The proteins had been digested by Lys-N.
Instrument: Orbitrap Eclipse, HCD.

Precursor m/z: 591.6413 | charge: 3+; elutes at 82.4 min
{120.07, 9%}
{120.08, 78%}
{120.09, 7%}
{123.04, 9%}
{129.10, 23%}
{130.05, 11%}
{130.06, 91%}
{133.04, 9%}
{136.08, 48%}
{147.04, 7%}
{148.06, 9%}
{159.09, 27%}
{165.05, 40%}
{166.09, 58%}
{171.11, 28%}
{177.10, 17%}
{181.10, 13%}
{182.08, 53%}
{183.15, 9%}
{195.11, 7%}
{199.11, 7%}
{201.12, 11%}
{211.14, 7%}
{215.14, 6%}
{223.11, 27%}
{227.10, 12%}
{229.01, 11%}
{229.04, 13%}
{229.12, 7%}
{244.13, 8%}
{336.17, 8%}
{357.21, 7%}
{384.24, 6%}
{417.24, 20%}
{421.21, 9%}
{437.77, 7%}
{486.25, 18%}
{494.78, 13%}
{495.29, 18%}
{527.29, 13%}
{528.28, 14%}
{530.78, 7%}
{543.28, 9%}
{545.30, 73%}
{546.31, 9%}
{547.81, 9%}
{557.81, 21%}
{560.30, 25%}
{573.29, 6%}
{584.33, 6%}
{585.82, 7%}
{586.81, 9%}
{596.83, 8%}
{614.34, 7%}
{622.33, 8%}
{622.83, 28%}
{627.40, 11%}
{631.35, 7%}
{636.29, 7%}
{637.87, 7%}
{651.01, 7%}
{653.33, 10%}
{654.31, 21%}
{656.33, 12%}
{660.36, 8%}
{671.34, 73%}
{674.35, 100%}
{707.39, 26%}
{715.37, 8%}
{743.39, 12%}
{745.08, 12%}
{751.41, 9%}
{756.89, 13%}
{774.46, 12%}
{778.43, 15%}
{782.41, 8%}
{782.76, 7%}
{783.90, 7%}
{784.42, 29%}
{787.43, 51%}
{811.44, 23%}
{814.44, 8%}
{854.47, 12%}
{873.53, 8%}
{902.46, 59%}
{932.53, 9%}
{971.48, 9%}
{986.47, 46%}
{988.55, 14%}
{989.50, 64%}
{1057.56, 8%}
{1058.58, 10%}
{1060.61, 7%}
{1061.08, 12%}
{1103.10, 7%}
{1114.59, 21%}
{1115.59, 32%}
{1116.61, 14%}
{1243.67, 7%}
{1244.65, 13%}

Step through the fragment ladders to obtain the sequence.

The precursor at m/z 591.6413 with charge 3+ has a neutral mass of 1771.902 Da.

Take water plus a proton (19.018) as the start and read the y series from the C-terminus:
y1 148.06: +129.04 = E
y3 417.24: +269.18 = tentatively L/I + R, order unknown
y4 545.30: +128.06 = Q
y5 674.35: +129.05 = E
y6 787.43: +113.08 = L/I
y7 902.46: +115.03 = D
y8 989.50: +87.04 = S
Gap from the last y ion to MH+: 783.41 = residues left unassigned

From a start of one proton (1.007), the b ions read from the N-terminal end:
b2 244.13: +243.12 = tentatively D + K, or R + S, order unknown
b3 357.21: +113.08 = L/I
b4 486.25: +129.04 = E
b5 543.28: +57.03 = G
b6 671.34: +128.06 = Q
b7 784.42: +113.08 = L/I
b9 986.47: +202.05 = tentatively D + S, order unknown

What the steps support is [243.12]LEGQLSDLEQ[269.18]E; they leave the rest open. L is written for L/I.

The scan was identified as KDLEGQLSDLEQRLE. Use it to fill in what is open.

Gap 243.12 -> KD (243.122)
Gap 269.18 -> RL (269.185)
Peptide mass: 1771.895 Da (calculated).

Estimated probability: 0.99
Peak assignments: y1-H2O+ (130.05), y1+ (148.06), b2-NH3+ (227.10), b2+ (244.13), b6++ (336.17), b3+ (357.21), y3+ (417.24), b4+ (486.25), y4-H2O+ (527.29), y4-NH3+ (528.28), b5+ (543.28), y4+ (545.30), b6-H2O+ (653.33), b6-NH3+ (654.31), y5-H2O+ (656.33), b6+ (671.34), y5+ (674.35), b13++ (756.89), b7+ (784.42), y6+ (787.43), y7+ (902.46), y8-H2O+ (971.48), b9+ (986.47), y8+ (989.50)